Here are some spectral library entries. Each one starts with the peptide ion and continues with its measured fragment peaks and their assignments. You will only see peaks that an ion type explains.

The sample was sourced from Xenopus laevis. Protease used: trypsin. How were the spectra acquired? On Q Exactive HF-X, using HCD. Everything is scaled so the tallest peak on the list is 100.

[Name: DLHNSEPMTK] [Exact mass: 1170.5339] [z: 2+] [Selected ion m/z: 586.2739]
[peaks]
110.071  100 "imm(H)"
129.102  37 "y1-18"
130.086  24 "y1-17"
147.113  35 "y1"
201.106  3 "internal PM-28"
201.123  29 "a2"
202.082  4 "internal NS"
223.155  5 "internal LH-28"
229.100  5 "internal PM"
229.118  4 "b2"
230.150  14 "y2-18"
248.160  46 "y2"
251.150  16 "internal LH"
252.109  17 "internal HN"
312.137  3 "internal PMT-18"
330.147  10 "internal PMT"
331.123  3 "internal NSE"
339.139  4 "internal HNS"
348.166  17 "b3-18"
366.176  46 "b3"
379.200  6 "y3"
397.177  8 "b7(2+)"
458.244  6 "y4-18"
463.215  6 "y8-18(2+)"
463.705  7 "y8-17(2+)"
468.183  16 "internal HNSE"
472.218  79 "y8(2+)"
476.253  64 "y4"
480.220  15 "b4"
528.759  8 "y9(2+)"
549.240  3 "b5-18"
567.251  8 "b5"
577.268  5 "p-18(2+)"
577.761  6 "p-17(2+)"
605.295  3 "y5"
668.296  3 "a6"
678.283  16 "b6-18"
679.268  7 "b6-17"
692.327  21 "y6"
696.292  37 "b6"
788.358  6 "y7-18"
789.344  7 "y7-17"
793.344  5 "b7"
806.370  50 "y7"
896.389  3 "a8"
924.381  7 "b8"
943.428  10 "y8"
$$$$
Assignment confidence: almost certain

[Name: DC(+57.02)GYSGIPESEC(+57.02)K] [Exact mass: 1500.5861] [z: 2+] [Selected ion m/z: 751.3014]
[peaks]
129.102  51 "y1-18"
133.043  24 "imm(C(cam))"
136.076  12 "imm(Y)"
147.113  12 "y1"
240.134  12 "internal SGI-18"
248.070  9 "a2"
258.144  5 "internal SGI"
276.064  22 "b2"
307.143  14 "y2"
333.086  24 "b3"
355.197  17 "internal SGIP"
381.122  5 "internal C(+57.02)GY"
468.155  11 "internal C(+57.02)GYS"
523.218  18 "y4"
603.210  6 "internal PESEC(+57.02)"
640.202  6 "b6"
749.312  100 "y6"
919.419  15 "y8"
1006.450  29 "y9"
1226.533  11 "y11"
$$$$
Assignment confidence: almost certain

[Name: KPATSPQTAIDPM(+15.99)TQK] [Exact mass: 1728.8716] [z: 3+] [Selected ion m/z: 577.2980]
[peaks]
101.071  23 "imm(Q)"
129.102  65 "y1-18"
130.086  23 "y1-17"
147.113  31 "y1"
258.144  8 "y2-17"
297.192  8 "b3"
301.650  13 "y5-18(2+)"
310.657  10 "y5(2+)"
376.219  11 "y3"
397.212  14 "b8-18(2+)"
406.219  8 "b8(2+)"
467.258  12 "b5-18"
485.272  36 "b5"
556.309  38 "y5-64"
620.306  100 "y5"
671.332  9 "y6-64"
710.381  27 "b7"
735.332  36 "y6"
784.419  13 "y7-64"
793.416  12 "b8-18"
811.430  12 "b8"
848.419  26 "y7"
882.469  17 "b9"
919.460  12 "y8"
1020.504  7 "y9"
$$$$
Assignment confidence: almost certain

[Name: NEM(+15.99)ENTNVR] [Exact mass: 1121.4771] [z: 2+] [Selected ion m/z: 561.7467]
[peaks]
102.055  20 "imm(E)"
112.087  10 "imm(R-17)"
175.119  100 "y1"
216.098  35 "a2"
226.083  11 "b2-18"
244.093  30 "b2"
274.187  10 "y2"
388.230  14 "y3"
391.127  10 "b3"
489.278  27 "y4"
586.294  11 "y5-17"
603.321  51 "y5"
714.351  16 "y6-18"
715.340  10 "y6-17"
732.363  77 "y6"
815.401  47 "y7-64"
879.400  30 "y7"
$$$$
Assignment confidence: almost certain

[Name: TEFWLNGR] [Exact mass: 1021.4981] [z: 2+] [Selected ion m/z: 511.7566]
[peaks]
102.055  14 "imm(E)"
120.081  64 "imm(F)"
158.092  6 "y1-17"
159.091  29 "imm(W)"
175.119  18 "y1"
203.103  88 "a2"
231.097  81 "b2"
232.140  8 "y2"
306.159  11 "internal FW-28"
323.176  5 "y5(2+)"
329.156  9 "y3-17"
334.155  12 "internal FW"
346.182  22 "y3"
360.155  4 "b3-18"
378.165  9 "b3"
459.267  62 "y4"
628.318  6 "y5-17"
645.346  67 "y5"
792.415  100 "y6"
$$$$
Assignment confidence: almost certain